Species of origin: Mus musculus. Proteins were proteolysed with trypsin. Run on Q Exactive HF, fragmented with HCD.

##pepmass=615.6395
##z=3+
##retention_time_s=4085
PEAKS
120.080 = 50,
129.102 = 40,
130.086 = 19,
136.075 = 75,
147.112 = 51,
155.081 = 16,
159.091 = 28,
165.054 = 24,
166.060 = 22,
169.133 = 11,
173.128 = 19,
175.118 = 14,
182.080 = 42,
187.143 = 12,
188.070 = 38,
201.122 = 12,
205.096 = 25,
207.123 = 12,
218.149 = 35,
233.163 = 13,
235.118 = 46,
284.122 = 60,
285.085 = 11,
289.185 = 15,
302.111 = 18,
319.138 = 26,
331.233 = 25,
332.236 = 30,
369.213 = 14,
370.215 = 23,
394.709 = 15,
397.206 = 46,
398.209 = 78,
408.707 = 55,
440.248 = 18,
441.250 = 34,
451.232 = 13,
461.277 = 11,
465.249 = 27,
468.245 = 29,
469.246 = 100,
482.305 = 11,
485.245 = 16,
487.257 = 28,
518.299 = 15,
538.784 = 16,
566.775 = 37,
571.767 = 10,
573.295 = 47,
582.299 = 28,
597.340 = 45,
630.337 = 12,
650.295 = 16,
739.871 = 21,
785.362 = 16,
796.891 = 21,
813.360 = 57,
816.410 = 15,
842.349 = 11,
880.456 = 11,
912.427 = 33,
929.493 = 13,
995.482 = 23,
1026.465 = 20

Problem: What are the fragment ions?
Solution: [(120.080, "imm F"), (136.075, "imm Y"), (182.080, "y(1)+"), (408.707, "b(7)++"), (461.277, "internal-IFSI"), (465.249, "b(8)++"), (485.245, "b(4)+"), (538.784, "b(9)++"), (573.295, "b(10)-H2O++"), (582.299, "b(5)+"), (630.337, "b(11)-NH3++"), (739.871, "b(13)++"), (796.891, "b(14)++"), (816.410, "b(7)+"), (929.493, "b(8)+")]

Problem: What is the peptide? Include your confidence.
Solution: RQEAPPHIFSISDNAY
Est. probability: 0.90
Lower-ranked matches: -

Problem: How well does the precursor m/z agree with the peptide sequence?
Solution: Calculated m/z 615.6357 implies an error of +6.2 ppm.

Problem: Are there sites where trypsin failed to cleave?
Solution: Yes; the enzyme missed 1, after R1.

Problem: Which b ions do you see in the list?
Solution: b4, b5, b7, b8, b9, b13 and b14.